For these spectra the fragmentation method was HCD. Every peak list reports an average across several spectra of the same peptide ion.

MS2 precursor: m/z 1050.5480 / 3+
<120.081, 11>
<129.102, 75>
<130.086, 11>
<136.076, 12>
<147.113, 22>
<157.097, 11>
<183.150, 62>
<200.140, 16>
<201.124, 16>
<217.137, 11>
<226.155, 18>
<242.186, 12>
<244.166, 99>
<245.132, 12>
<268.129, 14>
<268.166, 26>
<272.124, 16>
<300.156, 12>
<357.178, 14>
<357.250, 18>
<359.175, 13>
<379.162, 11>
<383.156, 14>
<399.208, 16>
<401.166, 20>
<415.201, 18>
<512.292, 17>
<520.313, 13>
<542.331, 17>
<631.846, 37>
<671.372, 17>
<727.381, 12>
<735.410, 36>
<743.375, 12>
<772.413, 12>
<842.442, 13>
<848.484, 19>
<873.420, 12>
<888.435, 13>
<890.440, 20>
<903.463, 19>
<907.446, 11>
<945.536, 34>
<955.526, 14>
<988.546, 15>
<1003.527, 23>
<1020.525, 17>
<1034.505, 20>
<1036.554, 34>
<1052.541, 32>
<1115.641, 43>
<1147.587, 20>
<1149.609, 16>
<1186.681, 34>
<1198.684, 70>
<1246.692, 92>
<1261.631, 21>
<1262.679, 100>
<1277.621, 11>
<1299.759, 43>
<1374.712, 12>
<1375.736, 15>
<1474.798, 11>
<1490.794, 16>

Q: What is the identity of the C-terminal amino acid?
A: K, that is, lysine.

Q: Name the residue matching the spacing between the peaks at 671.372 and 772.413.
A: A gap of 101.041 fits threonine (T), residue mass 101.048.

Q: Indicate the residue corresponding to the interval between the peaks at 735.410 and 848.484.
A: Gap of 113.074 observed, consistent with residue mass 113.084 for leucine or isoleucine (L/I).

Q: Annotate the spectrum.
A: 147.113: y1 +K | 244.166: y2 +P | 357.250: y3 +L | 520.313: y4 +Y | 735.410: y6 +SQ | 848.484: y7 +I | 1052.541: y9 +GM(+15.99) | 1262.679: y11 +PL | 631.846: y11++ | 1490.794: y13 +DI | 242.186: b2 +IK | 542.331: b5 +NSV | 671.372: b6 +E | 772.413: b7 +T | 903.463: b8 +M | 1034.505: b9 +M | 1147.587: b10 +L | 1261.631: b11 +N | 1374.712: b12 +L | 129.102: y1-H2O | 130.086: y1-NH3 | 226.155: y2-H2O | 988.546: y9-CH4SO | 1198.684: y11-CH4SO | 743.375: b13-H2O++ | 268.166: internal PLG | 272.124: internal GVD | 300.156: internal LEG | 357.178: internal NLE | 359.175: internal MLN | 379.162: internal SQY | 401.166: internal EGVD | 415.201: internal PLGM(+15.99) | 136.076: immonium Y | 1375.736: b12 13C

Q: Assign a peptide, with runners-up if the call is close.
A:
1) IKNSVETMMLNLEGVDIPLGM(+15.99)ISQYLPK (confident)

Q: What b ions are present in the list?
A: b2, b5, b6, b7, b8, b9, b10, b11 and b12.